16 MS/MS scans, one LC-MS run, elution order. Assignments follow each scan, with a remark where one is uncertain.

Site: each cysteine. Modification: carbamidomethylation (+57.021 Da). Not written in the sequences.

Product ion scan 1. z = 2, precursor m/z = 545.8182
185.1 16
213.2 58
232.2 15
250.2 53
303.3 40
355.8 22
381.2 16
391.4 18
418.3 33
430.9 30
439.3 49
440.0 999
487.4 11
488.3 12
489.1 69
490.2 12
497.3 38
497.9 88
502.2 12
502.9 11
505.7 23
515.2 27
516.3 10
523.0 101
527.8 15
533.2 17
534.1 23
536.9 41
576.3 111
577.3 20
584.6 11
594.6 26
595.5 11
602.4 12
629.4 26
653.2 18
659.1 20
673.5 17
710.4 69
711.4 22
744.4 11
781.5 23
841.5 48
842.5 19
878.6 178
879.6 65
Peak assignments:
250.2: y2 +PK(+6.02)
418.3: y4 +PA
576.3: y6 +SA
710.4: y7 +K(+6.02)
355.8: y7(2+)
781.5: y8 +A
878.6: y9 +P
440.0: y9(2+)
213.2: b2 +PD
515.2: b5 +PAK(+6.02)
841.5: b9
303.3: y3-H2O
536.9: precursor-H2O(2+)
516.3: b5+i
577.3: y6+i
711.4: y7+i
842.5: b9+i
879.6: y9+i
Best match: PDPAK(+6.02)SAPAPK(+6.02) (99%)
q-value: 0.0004

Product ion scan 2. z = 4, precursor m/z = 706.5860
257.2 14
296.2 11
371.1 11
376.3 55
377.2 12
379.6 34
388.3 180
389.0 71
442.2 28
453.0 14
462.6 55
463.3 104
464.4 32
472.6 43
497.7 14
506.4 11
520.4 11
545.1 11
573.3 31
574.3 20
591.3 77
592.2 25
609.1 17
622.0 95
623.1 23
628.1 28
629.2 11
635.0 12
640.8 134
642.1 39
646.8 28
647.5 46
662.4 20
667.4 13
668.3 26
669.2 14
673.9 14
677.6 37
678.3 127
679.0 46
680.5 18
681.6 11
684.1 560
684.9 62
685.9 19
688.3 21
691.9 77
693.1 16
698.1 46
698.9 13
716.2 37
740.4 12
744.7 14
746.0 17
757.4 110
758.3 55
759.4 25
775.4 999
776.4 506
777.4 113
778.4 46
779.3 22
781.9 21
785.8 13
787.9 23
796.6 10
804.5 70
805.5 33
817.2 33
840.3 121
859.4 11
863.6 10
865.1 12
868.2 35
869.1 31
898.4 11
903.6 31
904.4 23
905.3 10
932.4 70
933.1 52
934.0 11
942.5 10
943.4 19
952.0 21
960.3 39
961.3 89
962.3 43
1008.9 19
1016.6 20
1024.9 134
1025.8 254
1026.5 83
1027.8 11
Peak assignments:
376.3: y4
463.3: y5 +S
591.3: y6 +Q
678.3: y7 +S
775.4: y8 +P
388.3: y8(2+)
903.6: y9 +Q
804.5: b15(2+)
840.3: b16(2+) +A
622.0: b18(3+) +GQ
961.3: b19(2+) +G
1024.9: b20(2+) +Q
684.1: b20(3+)
757.4: y8-H2O
377.2: y4+i
464.4: y5+i
592.2: y6+i
776.4: y8+i
Best match: GRPQGPSQ(+0.98)DSSRQPQAGQGQPSQSGSGR (35%); GRPQ(+0.98)GPSQDSSRQPQAGQGQPSQSGSGR (25%); GRPQGPSQDSSRQ(+0.98)PQAGQGQPSQSGSGR (25%)

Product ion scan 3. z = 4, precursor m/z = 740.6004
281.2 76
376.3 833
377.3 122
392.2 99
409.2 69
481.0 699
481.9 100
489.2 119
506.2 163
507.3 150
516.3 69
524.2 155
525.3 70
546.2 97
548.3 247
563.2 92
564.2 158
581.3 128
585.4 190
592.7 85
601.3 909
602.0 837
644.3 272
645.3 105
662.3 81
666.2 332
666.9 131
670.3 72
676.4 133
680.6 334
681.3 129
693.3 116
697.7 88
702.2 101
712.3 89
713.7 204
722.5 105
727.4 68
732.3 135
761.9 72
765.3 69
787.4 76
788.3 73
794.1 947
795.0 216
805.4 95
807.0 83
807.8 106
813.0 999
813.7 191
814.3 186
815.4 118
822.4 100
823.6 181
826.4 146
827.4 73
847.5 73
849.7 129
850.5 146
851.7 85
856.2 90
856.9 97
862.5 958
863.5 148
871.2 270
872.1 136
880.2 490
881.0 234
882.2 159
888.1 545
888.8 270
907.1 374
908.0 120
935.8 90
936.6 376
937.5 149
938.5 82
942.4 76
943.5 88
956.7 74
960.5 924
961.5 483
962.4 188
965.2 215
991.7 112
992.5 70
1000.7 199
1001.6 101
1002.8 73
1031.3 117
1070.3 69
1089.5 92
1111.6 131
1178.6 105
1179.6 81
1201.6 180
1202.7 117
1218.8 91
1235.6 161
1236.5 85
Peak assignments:
376.3: y4
548.3: y6 +GD
676.4: y7 +K
847.5: y9 +GN
960.5: y10 +P(+15.99)
481.0: y10(2+)
516.3: y11(2+) +A
1201.6: y13 +P(+15.99)G
601.3: y13(2+)
823.6: y18(2+)
794.1: y26(3+)
1218.8: y27(2+) +G
813.0: y27(3+)
907.1: y30(3+) +GPQ
524.2: b6
581.3: b7 +G
765.3: b9 +PS
822.4: b10 +G
1089.5: b13 +PP(+15.99)G
880.2: b20(2+)
1000.7: b23(2+) +P(+15.99)GA
862.5: b29(3+)
942.4: y10-H2O
943.5: y10-NH3
281.2: b4-H2O
506.2: b6-H2O
563.2: b7-H2O
564.2: b7-NH3
377.3: y4+i
525.3: b6+i
961.5: y10+i
1202.7: y13+i
Best match: GPSGPQGPSGPP(+15.99)GPKGNSGEP(+15.99)GAP(+15.99)GNKGDTGAK (70%); anything else (30%)

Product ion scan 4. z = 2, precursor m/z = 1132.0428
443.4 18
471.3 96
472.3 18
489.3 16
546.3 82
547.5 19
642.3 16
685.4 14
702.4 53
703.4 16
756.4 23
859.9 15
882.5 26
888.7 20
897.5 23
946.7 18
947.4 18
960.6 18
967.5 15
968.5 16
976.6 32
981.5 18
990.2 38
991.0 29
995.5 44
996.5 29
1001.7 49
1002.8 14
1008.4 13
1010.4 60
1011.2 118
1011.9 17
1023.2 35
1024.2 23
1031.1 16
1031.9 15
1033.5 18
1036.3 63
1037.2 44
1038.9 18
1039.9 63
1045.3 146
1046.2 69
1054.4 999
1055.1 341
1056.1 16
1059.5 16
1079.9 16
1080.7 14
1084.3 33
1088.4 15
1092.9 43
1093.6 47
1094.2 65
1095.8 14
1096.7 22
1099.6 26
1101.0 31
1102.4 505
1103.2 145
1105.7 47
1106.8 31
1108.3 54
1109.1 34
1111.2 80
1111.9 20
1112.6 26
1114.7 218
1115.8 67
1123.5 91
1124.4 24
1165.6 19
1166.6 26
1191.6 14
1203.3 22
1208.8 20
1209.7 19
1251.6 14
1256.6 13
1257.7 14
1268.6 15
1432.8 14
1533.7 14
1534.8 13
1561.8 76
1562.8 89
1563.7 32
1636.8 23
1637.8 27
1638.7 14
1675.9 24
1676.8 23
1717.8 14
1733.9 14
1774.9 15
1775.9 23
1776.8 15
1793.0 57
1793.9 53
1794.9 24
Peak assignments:
546.3: y6
702.4: y7 +R
1793.0: y19
990.2: y21(2+) +GE
471.3: b5
882.5: b10
995.5: b11 +L
1561.8: b17
1045.3: b23(2+)
1775.9: y19-NH3
547.5: y6+i
703.4: y7+i
996.5: b11+i
1562.8: b17+i
1776.8: y19-NH3+i
1793.9: y19+i
Best match: GARGEP(+15.99)GPSGLP(+15.99)GPP(+15.99)GERGGP(+15.99)GSR (40%); GARGEP(+15.99)GPSGLP(+15.99)GP(+15.99)PGERGGP(+15.99)GSR (15%); GARGEPGP(+15.99)SGLP(+15.99)GPP(+15.99)GERGGP(+15.99)GSR (10%); anything else (35%)

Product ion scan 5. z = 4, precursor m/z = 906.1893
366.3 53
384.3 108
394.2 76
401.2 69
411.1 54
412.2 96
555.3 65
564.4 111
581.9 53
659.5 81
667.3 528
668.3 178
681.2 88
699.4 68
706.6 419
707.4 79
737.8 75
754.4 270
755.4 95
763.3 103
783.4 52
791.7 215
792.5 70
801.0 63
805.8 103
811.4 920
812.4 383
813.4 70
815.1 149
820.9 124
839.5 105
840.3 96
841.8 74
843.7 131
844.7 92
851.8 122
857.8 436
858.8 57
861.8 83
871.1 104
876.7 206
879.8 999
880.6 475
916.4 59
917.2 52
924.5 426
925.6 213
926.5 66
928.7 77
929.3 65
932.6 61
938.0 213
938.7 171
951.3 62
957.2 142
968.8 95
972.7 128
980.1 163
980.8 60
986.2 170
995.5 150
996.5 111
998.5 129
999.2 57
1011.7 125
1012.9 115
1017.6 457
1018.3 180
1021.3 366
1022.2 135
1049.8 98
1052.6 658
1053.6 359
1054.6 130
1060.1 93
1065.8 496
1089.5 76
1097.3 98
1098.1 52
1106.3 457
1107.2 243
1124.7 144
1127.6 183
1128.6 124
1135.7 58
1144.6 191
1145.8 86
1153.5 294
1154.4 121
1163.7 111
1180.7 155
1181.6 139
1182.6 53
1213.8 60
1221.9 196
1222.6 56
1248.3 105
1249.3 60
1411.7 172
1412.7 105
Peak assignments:
667.3: y7
754.4: y8 +S
811.4: y9 +G
924.5: y10 +I
995.5: y11 +A
1052.6: y12 +G
1180.7: y13 +Q
659.5: y14(2+) +H
972.7: y22(2+)
1021.3: y23(2+) +P
1049.8: y24(2+) +G
1106.3: y25(2+) +P(+15.99)
1248.3: y28(2+) +P(+15.99)GN
384.3: b8(2+)
1127.6: b11 +RGF
564.4: b11(2+)
1411.7: b14 +P(+15.99)GN
706.6: b14(2+)
791.7: b16(2+) +P(+15.99)G
968.8: b20(2+)
1124.7: b24(2+)
1221.9: b26(2+) +GH
857.8: b27(3+) +Q
412.2: b5-NH3
1222.6: b12-H2O
401.2: a5
668.3: y7+i
755.4: y8+i
812.4: y9+i
925.6: y10+i
996.5: y11+i
1128.6: b11+i
1181.6: y13+i
1412.7: b14+i
Best match: GSNGIKGH(+15.99)RGFP(+15.99)GNP(+15.99)GPP(+15.99)GSP(+15.99)GAAGHQGAIGSP(+15.99)GPAGPR (35%); anything else (65%)

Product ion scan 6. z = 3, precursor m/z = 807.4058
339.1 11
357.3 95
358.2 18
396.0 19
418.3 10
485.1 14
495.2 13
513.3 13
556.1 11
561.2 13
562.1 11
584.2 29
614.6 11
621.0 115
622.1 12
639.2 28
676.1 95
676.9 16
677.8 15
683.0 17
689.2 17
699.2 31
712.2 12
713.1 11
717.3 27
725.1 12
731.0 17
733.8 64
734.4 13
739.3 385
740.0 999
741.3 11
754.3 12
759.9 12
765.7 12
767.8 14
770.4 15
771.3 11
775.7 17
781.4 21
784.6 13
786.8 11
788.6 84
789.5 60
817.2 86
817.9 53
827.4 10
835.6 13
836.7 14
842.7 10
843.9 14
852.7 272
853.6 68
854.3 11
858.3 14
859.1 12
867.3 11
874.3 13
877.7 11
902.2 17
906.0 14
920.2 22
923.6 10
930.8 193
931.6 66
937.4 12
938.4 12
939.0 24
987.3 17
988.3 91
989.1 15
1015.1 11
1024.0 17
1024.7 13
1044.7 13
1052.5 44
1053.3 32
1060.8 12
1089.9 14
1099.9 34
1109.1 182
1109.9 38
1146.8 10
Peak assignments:
639.2: y7
740.0: y16(2+)
817.2: y18(2+) +GP
852.7: y19(2+) +A
930.8: y21(2+) +GV
621.0: y21(3+)
988.3: y22(2+) +D
717.3: b8
357.3: b4-H2O
699.2: b8-H2O
939.0: b21-H2O(2+)
676.1: y15(2+) or b16-H2O(2+)
788.6: y17(2+) or y26(3+)
358.2: b4-H2O+i
Best match: GFP(+15.99)GADGVAGPKGPSGERGAP(+15.99)GPAGPK (55%); GFP(+15.99)GADGVAGPKGPSGERGAPGP(+15.99)AGPK (10%); GFP(+15.99)GADGVAGPKGPSGERGAPGPAGP(+15.99)K (5%); anything else (30%)

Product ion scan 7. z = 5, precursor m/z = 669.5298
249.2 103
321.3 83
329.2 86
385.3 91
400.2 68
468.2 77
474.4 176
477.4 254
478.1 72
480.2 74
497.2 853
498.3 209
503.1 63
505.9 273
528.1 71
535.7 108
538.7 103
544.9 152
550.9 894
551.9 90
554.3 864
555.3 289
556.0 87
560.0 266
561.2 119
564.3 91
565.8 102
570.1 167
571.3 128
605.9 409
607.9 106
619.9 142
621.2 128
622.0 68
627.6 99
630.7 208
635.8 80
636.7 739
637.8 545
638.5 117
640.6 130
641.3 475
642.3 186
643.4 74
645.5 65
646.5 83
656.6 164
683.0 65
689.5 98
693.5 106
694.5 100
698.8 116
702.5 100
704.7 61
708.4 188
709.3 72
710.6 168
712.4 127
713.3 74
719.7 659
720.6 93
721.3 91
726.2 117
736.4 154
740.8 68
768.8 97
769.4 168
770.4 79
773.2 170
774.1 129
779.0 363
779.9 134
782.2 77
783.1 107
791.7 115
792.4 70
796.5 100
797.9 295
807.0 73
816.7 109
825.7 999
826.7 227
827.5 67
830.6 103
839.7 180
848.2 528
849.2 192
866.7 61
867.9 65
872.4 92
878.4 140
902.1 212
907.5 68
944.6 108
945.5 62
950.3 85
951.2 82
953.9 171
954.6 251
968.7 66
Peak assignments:
329.2: y3 +GPR
400.2: y4 +A
497.2: y5 +P
554.3: y6 +G
641.3: y7 +S
712.4: y8 +A
769.4: y9 +G
719.7: y16(2+)
791.7: y18(2+) +GS
848.2: y19(2+) +P(+15.99)
556.0: b11(2+)
619.9: b12(2+) +Q
825.7: b17(2+)
636.7: b20(3+) +P(+15.99)GS
779.0: b24(3+)
498.3: y5+i
555.3: y6+i
642.3: y7+i
713.3: y8+i
770.4: y9+i
Best match: GIKGHRGFSGLQGPP(+15.99)GSP(+15.99)GSP(+15.99)GEQGPSGASGPAGPR (55%); GIKGHRGFSGLQGP(+15.99)PGSP(+15.99)GSP(+15.99)GEQGPSGASGPAGPR (5%); anything else (40%)

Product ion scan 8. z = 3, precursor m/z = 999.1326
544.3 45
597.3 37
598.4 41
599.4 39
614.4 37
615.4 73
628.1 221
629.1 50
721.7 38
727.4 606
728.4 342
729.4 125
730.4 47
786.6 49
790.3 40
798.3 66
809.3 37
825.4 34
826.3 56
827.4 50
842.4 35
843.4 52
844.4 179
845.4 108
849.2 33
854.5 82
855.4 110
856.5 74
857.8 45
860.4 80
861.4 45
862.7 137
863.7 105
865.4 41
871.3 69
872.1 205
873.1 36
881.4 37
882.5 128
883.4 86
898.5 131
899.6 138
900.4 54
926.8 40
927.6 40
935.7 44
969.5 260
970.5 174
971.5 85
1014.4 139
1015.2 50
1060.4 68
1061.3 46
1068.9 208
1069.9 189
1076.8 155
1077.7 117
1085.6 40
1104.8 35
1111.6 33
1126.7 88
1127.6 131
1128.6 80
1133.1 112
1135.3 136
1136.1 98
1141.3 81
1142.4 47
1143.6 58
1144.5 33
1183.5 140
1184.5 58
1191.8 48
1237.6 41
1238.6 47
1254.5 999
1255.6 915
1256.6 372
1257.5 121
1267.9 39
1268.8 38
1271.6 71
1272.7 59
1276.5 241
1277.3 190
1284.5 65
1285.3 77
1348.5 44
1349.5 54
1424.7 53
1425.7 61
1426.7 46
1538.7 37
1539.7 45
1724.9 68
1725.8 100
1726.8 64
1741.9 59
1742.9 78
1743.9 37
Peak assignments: no assignments
Best match: no confident match

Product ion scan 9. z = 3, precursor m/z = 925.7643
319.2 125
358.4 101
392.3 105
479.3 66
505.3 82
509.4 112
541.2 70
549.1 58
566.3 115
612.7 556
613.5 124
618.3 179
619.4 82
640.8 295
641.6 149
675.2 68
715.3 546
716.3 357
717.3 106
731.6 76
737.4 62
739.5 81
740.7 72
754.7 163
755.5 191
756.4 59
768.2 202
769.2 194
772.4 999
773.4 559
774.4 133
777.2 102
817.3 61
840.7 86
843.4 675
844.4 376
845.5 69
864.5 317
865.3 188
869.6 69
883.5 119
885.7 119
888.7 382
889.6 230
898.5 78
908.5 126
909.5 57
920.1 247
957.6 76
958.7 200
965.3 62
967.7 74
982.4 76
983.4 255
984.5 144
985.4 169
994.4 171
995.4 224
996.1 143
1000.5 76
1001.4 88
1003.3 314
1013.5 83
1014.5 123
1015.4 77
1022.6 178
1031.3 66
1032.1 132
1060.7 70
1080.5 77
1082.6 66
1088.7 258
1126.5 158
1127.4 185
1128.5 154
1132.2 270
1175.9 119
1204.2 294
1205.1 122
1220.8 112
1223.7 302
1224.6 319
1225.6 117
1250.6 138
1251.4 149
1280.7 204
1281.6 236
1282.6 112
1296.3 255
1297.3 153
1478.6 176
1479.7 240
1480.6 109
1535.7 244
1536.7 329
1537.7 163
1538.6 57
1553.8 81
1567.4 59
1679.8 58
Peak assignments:
319.2: y3 +SGR
505.3: y5 +GE
618.3: y6 +P(+15.99)
715.3: y7 +P
358.4: y7(2+)
772.4: y8 +G
843.4: y9 +A
1013.5: y11 +GL
1126.5: y12 +P(+15.99)
1223.7: y13 +P
612.7: y13(2+)
1280.7: y14 +G
640.8: y14(2+)
888.7: y19(2+)
864.5: y28(3+)
1000.5: b11
777.2: b17(2+)
1031.3: b23(2+)
982.4: b11-H2O
983.4: b11-NH3
1080.5: b12-NH3
1250.6: b14-NH3
739.5: b16-H2O(2+)
754.7: y16(2+) or y24(3+)
995.4: y21(2+) or y11-H2O
920.1: precursor-H2O(3+)
619.4: y6+i
773.4: y8+i
844.4: y9+i
984.5: b11-NH3+i
Best match: QGPSGSSGERGPP(+15.99)GPMGPP(+15.99)GLAGPP(+15.99)GESGR (35%); anything else (65%)

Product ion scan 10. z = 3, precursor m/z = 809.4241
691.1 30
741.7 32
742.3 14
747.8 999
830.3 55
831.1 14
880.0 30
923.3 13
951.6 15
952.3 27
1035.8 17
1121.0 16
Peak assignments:
830.3: y18(2+)
691.1: y23(3+)
747.8: y25(3+) +P(+15.99)G
Best match: GEP(+15.99)GPAGSVGPVGAVGPRGPSGPQGIR (35%); anything else (65%)

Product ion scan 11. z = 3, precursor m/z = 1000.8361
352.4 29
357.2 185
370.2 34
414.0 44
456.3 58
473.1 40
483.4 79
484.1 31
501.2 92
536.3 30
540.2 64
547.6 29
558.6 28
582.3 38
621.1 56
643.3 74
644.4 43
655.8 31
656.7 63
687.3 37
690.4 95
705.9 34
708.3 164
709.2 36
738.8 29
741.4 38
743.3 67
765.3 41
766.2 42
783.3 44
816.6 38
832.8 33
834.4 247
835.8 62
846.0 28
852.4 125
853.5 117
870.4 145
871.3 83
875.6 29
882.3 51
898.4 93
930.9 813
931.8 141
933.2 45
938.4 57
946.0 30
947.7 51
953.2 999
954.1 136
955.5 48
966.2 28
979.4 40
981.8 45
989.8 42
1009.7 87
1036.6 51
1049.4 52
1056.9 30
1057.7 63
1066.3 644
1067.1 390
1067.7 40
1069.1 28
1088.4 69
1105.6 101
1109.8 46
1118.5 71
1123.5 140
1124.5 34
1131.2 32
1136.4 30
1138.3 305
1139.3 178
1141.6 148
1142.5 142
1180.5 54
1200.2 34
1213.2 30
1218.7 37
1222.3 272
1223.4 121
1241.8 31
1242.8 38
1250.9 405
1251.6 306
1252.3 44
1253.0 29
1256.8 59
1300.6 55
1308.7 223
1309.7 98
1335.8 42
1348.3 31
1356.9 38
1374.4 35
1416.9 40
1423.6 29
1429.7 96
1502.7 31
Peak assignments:
643.3: y6
898.4: y9 +GVV
930.9: y19(2+)
1009.7: y21(2+) +GT
1066.3: y22(2+) +P(+15.99)
1109.8: y23(2+) +S
1138.3: y24(2+) +G
1222.3: y26(2+) +PA
1250.9: y27(2+) +G
834.4: y27(3+)
1308.7: y28(2+) +D
953.2: y31(3+) +P(+15.99)GA
501.2: b6
783.3: b10
870.4: b11 +S
1141.6: b14 +P(+15.99)GT
540.2: b7-H2O
708.3: b9-H2O
765.3: b10-H2O
852.4: b11-H2O
1123.5: b14-H2O
709.2: b9-H2O+i
871.3: b11+i
1124.5: b14-H2O+i
Best match: GSP(+15.99)GADGPAGSP(+15.99)GTPGPQGIAGQRGVVGLP(+15.99)GQR (65%); anything else (35%)

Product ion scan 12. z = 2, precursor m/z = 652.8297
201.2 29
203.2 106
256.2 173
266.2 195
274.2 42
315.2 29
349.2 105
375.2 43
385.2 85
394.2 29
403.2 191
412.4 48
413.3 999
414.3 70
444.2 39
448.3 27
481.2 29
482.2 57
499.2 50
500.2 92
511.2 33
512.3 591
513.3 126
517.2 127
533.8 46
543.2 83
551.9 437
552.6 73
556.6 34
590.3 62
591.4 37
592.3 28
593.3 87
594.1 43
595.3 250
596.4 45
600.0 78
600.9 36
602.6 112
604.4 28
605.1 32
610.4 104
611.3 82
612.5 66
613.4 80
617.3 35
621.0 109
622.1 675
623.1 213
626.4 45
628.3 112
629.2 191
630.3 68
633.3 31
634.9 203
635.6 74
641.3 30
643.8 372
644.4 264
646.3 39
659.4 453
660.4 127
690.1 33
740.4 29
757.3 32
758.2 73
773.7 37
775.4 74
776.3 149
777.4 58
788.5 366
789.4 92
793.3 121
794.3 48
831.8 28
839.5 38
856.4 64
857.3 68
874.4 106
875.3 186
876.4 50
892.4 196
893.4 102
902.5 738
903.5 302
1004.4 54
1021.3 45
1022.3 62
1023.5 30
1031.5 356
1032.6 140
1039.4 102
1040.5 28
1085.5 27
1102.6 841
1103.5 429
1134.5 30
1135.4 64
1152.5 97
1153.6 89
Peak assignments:
266.2: y2 +LK(+6.02)
413.3: y3 +M(+15.99)
512.3: y4 +V
659.4: y5 +F
788.5: y6 +E
902.5: y7 +N
1031.5: y8 +E
1102.6: y9 +A
551.9: y9(2+)
203.2: b2 +TT
274.2: b3 +A
403.2: b4 +E
517.2: b5 +N
646.3: b6 +E
793.3: b7 +F
892.4: b8 +V
1039.4: b9 +M(+15.99)
1152.5: b10 +L
1085.5: y9-NH3
256.2: b3-H2O
385.2: b4-H2O
499.2: b5-H2O
500.2: b5-NH3
628.3: b6-H2O
629.2: b6-NH3
775.4: b7-H2O
776.3: b7-NH3
874.4: b8-H2O
875.3: b8-NH3
1022.3: b9-NH3
1134.5: b10-H2O
375.2: a4
643.8: precursor-H2O(2+)
414.3: y3+i
513.3: y4+i
630.3: b6-NH3+i
660.4: y5+i
777.4: b7-NH3+i
789.4: y6+i
794.3: b7+i
876.4: b8-NH3+i
893.4: b8+i
903.5: y7+i
1023.5: b9-NH3+i
1032.6: y8+i
1040.5: b9+i
1103.5: y9+i
Best match: TTAENEFVM(+15.99)LK(+6.02) (99%)
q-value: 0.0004

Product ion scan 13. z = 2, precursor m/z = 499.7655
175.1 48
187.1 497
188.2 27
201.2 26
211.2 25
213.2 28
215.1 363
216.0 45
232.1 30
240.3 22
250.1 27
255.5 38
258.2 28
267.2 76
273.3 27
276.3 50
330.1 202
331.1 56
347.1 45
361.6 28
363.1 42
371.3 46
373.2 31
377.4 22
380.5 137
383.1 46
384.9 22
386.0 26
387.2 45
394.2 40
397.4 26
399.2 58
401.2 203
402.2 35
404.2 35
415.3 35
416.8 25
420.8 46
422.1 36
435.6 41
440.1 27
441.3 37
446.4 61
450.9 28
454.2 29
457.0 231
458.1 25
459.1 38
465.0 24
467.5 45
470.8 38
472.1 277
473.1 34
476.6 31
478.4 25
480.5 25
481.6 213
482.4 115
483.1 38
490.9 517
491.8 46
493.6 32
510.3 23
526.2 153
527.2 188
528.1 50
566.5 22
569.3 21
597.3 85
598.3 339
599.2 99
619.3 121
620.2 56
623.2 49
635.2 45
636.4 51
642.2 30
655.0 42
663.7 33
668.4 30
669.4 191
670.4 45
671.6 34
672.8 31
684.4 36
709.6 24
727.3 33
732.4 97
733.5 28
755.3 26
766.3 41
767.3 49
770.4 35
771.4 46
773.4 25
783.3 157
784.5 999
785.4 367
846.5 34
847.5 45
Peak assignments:
267.2: y2 +NK(+6.02)
527.2: y4 +FL
598.3: y5 +A
669.4: y6 +A
784.5: y7 +D
215.1: b2 +DV
330.1: b3 +D
401.2: b4 +A
472.1: b5 +A
619.3: b6 +F
732.4: b7 +L
846.5: b8 +N
510.3: y4-NH3
383.1: b4-H2O
454.2: b5-H2O
187.1: a2
490.9: precursor-H2O(2+)
402.2: b4+i
473.1: b5+i
528.1: y4+i
599.2: y5+i
620.2: b6+i
670.4: y6+i
733.5: b7+i
785.4: y7+i
Best match: DVDAAFLNK(+6.02) (99%)
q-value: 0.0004

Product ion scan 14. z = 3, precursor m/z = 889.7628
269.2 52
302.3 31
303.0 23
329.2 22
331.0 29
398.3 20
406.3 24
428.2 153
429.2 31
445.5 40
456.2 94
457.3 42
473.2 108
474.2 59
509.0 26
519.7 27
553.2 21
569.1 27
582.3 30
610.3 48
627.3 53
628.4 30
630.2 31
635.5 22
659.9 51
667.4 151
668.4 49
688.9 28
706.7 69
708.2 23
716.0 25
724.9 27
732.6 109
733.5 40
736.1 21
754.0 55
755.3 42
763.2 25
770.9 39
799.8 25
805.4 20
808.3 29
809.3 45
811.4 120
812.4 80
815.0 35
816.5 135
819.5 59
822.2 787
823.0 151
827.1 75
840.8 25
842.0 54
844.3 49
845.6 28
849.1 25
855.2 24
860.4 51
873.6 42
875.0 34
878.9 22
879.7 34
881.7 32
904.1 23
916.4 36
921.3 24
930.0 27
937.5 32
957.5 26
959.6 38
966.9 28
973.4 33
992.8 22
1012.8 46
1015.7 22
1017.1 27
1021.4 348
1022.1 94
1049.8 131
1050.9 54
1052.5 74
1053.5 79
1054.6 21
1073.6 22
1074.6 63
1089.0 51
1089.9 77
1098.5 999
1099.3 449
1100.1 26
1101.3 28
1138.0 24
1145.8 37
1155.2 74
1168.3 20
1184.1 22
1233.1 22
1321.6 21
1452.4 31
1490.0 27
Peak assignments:
329.2: y3 +GPR
667.4: y7
811.4: y9 +GS
1052.5: y12 +GAI
1021.4: y23(2+)
1049.8: y24(2+) +G
1098.5: y25(2+) +P
732.6: y25(3+)
1155.2: y26(2+) +N
822.2: y28(3+) +PG
473.2: b5
627.3: b7 +PG
957.5: b22(2+)
456.2: b5-NH3
553.2: b6-NH3
668.4: y7+i
812.4: y9+i
Best match: GFPGNPGPP(+15.99)GSP(+15.99)GAAGHQGAIGSP(+15.99)GPAGPR (35%); anything else (65%)

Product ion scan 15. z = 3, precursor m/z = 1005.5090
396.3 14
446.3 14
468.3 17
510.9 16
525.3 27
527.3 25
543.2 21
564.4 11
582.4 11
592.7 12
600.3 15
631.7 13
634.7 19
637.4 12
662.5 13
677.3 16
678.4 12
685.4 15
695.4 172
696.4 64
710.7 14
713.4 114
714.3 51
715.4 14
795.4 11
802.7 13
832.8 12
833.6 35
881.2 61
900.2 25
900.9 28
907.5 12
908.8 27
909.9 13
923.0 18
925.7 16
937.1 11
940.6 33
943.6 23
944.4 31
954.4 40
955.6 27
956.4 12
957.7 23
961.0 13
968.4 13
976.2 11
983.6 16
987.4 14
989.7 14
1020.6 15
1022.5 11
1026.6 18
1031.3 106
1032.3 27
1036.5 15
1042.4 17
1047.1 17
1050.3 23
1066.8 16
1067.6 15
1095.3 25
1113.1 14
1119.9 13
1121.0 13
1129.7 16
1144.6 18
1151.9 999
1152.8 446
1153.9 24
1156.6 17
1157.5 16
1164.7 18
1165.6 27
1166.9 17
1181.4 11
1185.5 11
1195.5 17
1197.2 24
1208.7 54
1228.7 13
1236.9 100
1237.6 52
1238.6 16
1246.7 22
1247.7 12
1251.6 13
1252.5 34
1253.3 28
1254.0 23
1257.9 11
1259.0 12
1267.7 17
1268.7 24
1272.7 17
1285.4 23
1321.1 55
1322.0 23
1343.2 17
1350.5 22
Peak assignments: no assignments
Best match: none found

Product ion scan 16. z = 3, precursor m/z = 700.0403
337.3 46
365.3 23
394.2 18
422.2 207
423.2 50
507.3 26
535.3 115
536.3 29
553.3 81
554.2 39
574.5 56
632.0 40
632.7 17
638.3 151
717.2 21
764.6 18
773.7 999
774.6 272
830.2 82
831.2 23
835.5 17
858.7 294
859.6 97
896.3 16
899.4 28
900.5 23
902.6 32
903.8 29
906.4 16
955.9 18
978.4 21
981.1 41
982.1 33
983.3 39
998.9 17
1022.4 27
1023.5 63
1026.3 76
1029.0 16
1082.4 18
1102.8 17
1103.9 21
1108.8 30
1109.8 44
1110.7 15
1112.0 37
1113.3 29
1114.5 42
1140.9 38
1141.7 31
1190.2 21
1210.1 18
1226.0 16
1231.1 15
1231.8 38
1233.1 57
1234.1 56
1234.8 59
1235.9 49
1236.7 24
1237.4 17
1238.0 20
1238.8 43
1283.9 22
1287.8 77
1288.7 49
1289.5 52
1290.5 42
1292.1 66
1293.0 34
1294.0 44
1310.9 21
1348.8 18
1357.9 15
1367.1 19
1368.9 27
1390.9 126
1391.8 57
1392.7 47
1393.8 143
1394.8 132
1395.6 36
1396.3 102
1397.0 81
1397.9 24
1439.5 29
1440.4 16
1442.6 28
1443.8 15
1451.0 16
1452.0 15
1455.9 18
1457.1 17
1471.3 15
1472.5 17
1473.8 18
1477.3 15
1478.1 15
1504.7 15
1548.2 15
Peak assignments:
632.0: y13(2+)
717.2: y15(2+) +GI
773.7: y16(2+) +P(+15.99)
830.2: y17(2+) +L
858.7: y18(2+) +G
553.3: b6
422.2: b5-H2O
535.3: b6-H2O
638.3: y20(3+) or a7
423.2: b5-H2O+i
Best match: EGPVGLP(+15.99)GIDGRP(+15.99)GPIGPAGPR (30%); anything else (70%)

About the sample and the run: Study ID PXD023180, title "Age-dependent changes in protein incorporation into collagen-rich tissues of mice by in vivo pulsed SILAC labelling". Taxon: Mus musculus. Sample details: treatment: pulsed SILAC heavy lysine diet. The sample was digested using trypsin. Precursors were fragmented using CID. MS2 resolution: low (0.5 m/z tolerance).